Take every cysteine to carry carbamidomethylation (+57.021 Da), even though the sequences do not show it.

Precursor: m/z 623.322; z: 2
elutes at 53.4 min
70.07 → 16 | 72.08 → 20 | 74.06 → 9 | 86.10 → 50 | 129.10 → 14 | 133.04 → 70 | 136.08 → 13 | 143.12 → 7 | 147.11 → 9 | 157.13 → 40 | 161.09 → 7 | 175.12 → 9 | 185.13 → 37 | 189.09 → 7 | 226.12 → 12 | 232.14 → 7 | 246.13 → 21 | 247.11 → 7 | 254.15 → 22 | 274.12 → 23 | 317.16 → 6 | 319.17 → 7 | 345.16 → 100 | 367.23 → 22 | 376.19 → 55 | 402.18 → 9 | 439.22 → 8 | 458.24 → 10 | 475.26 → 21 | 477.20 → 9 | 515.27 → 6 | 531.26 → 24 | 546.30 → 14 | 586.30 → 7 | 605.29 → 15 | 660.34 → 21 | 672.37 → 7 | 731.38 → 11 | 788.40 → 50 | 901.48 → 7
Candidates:
  ALCLGANAVGSGR - 0.99
PTMs: only the fixed ones
Chemical formula: C50H88N18O17S
Intensity explained: 77%
Backbone bonds with an ion: 11 of 12
Protein: L-lactate dehydrogenase (CNAG_03663, J9VGA2)
Location: 532-544
Protein's organism: Cryptococcus neoformans
Measured neutral mass: 1244.629 Da
Order taken from the database: A1-L2
Peak identities:
70.07 → 16 (?) | 72.08 → 20 (V immonium) | 74.06 → 9 (?) | 86.10 → 50 (L/I immonium) | 129.10 → 14 (?) | 133.04 → 70 (C(cam) immonium) | 136.08 → 13 (?) | 143.12 → 7 (?) | 147.11 → 9 (?) | 157.13 → 40 (a2) | 161.09 → 7 (?) | 175.12 → 9 (y1) | 185.13 → 37 (b2) | 189.09 → 7 (?) | 226.12 → 12 (?) | 232.14 → 7 (y2) | 246.13 → 21 (internal LC-CO) | 247.11 → 7 (?) | 254.15 → 22 (?) | 274.12 → 23 (internal LC) | 317.16 → 6 (a3) | 319.17 → 7 (y3) | 345.16 → 100 (b3) | 367.23 → 22 (?) | 376.19 → 55 (y4) | 402.18 → 9 (internal CLGA) | 439.22 → 8 (?) | 458.24 → 10 (b4) | 475.26 → 21 (y5) | 477.20 → 9 (?) | 515.27 → 6 (b5) | 531.26 → 24 (y11++) | 546.30 → 14 (y6) | 586.30 → 7 (b6) | 605.29 → 15 (?) | 660.34 → 21 (y7) | 672.37 → 7 (?) | 731.38 → 11 (y8) | 788.40 → 50 (y9) | 901.48 → 7 (y10)

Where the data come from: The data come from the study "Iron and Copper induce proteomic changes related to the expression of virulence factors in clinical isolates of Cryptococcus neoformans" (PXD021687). The analysed material came from Cryptococcus neoformans VNI. Cells were broken by bead beating in lysis buffer and the cytoplasmic extract was cleaned on a concentrator gel. Proteins were reduced, alkylated and digested in-gel with trypsin. Label-free nanoLC-MS/MS was run on an EASY-nLC1000 with a Q Exactive HF. Recorded for this sample: strain: clinical isolate 2807 (VNI); material: cytoplasmic protein extract of yeast cells; medium: minimal medium. Protein digestion was performed with trypsin. Measured on Q Exactive HF.